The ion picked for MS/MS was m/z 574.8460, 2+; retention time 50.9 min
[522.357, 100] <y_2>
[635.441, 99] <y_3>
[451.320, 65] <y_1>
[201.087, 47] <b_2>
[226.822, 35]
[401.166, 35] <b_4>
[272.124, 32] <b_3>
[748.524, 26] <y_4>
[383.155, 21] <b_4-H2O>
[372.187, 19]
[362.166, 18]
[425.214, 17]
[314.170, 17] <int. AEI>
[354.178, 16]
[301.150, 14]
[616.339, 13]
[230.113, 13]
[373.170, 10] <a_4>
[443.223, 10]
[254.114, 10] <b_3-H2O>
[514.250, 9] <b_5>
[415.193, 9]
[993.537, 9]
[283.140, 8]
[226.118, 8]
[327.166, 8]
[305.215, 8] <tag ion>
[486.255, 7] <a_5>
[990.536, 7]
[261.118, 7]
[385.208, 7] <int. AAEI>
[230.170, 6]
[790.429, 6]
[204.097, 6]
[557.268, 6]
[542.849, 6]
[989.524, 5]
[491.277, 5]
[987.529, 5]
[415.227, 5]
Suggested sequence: EAAEILAK(+304.21)
Posterior probability: 0.99
Chemical formula: C45[13C]7H90N10[15N]2O16; Theoretical neutral mass: 1147.6773 Da; Precursor error: +0.1 ppm; Matched intensity: 65%; Bonds covered: 6 of 7; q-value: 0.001; Residues the ladder does not order: E1-A2

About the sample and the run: Proteolysis: trypsin. Spectra from Orbitrap Fusion Lumos.